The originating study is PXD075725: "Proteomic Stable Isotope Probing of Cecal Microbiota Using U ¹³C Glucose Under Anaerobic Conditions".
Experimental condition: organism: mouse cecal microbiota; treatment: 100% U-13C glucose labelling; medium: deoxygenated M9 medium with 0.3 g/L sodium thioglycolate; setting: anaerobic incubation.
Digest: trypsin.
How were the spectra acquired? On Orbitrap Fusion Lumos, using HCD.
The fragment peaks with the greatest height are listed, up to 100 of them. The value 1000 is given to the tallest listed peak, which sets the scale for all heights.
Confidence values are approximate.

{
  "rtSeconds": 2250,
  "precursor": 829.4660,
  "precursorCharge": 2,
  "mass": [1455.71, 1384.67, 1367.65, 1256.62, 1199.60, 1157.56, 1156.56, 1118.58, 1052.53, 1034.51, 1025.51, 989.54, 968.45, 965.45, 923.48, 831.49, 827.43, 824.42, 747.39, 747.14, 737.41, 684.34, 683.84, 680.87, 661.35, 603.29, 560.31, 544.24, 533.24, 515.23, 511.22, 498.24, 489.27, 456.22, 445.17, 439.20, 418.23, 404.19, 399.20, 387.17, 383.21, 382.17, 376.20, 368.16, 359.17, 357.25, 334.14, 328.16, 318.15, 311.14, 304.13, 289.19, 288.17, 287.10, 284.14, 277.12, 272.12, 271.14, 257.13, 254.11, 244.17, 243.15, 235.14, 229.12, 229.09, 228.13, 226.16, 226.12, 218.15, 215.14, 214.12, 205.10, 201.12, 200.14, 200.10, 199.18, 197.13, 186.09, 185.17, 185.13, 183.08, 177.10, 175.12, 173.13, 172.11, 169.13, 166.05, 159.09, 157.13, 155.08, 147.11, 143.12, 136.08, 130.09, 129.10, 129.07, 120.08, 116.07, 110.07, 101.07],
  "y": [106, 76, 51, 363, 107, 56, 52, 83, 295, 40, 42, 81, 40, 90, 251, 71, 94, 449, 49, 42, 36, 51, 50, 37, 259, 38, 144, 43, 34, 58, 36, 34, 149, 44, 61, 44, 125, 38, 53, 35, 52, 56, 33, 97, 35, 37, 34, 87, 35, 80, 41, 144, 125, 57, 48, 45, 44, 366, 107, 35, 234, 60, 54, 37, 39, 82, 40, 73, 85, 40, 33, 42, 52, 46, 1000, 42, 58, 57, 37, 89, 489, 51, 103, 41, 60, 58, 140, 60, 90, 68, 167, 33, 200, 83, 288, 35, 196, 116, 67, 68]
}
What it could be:
1) ALINKEGLNYGQLPK	90%
Modifications: none
Chemical formula: C75H124N20O22
Calculated mass: 1656.9199 Da
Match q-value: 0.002
Measured neutral mass: 1656.917 Da
Residues whose order the peaks leave open: A1-L2, N4-K5, G7-Q12
Fragment assignments: 147.11 y1+, 244.17 y2+, 357.25 y3+, 989.54 y9+, 1118.58 y10+, 680.87 y12++, 737.41 y13++, 185.13 b2+, 129.10 y1-H2O+, 130.09 y1-NH3+, 226.16 y2-H2O+, 157.13 a2+, 101.07 imm Q, 136.08 imm Y